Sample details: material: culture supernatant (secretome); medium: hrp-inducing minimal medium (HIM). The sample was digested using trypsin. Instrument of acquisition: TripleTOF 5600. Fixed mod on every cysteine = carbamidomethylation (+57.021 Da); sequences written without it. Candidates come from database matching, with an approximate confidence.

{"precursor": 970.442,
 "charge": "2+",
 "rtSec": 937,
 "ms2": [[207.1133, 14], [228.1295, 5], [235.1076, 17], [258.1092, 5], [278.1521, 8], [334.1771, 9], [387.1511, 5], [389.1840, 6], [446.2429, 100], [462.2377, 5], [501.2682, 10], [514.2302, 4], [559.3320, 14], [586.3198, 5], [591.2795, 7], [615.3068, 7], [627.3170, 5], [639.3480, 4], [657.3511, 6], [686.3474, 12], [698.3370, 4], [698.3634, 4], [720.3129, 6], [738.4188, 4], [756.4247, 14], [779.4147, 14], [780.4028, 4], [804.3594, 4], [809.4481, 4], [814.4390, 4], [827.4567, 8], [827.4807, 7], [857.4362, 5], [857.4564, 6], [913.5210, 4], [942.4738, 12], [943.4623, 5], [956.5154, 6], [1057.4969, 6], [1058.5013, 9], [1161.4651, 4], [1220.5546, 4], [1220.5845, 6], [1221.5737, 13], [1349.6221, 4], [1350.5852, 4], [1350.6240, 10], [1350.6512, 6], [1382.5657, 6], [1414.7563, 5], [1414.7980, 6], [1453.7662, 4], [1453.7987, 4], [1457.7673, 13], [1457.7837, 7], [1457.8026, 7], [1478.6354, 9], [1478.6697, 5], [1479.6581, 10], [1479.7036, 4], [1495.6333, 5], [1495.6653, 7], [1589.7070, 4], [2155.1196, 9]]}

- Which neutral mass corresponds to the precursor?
  Subtract 1.00728 from the m/z and multiply the result by 2: 1938.869 Da.

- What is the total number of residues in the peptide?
  A total of 16 residues.

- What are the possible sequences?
  SFVQEEYDYGYIPAMK (very strong, 99%)

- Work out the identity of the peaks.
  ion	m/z
y4	446.2429
b2	235.1076
y7	779.4147
a2	207.1133
y5	559.3320
y8	942.4738
y12	1478.6354
b3	334.1771
y2	278.1521
b5	591.2795
b6	720.3129
y9	1057.4969
b4	462.2377
internal QE	258.1092
internal QEE	387.1511
y13-17	1589.7070
y11	1349.6221
y10	1220.5546
b9	1161.4651

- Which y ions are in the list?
  y2, y4, y5, y7, y8, y9, y10, y11 and y12.